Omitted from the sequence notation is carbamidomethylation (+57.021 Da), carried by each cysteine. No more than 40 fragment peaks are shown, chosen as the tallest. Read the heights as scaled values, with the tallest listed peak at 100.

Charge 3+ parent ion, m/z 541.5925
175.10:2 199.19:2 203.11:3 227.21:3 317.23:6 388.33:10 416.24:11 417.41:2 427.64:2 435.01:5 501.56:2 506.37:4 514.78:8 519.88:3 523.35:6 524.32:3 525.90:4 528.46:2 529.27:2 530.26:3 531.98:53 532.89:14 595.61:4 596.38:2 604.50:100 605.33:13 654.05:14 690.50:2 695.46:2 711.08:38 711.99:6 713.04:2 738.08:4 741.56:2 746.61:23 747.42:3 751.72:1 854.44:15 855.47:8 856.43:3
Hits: {"MANVPYTNVHDSFK": "high, 90%"}
PTMs: none
Elemental formula: C72H107N19O22S
Error: -0.1 ppm
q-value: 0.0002
From protein: Failed axon connections-like protein (CGI_10004516, K1QNX0)
Protein positions: 71-84
Order not fixed by the main ion series: P5-K14
Peak assignments:
  604.50 y10²⁺
  711.08 y12²⁺
  746.61 y13²⁺
  654.05 y11²⁺
  416.24 b4
  388.33 a4
  203.11 b2
  417.41 b4 M+1

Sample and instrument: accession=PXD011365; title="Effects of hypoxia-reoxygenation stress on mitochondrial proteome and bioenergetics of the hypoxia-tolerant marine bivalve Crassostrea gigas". Origin (species): Magallana gigas. Sample details: material: gill mitochondria; extract: phosphoprotein-enriched mitochondrial proteins. Proteolysis was carried out with trypsin. MS2 resolution: low (0.5 m/z tolerance).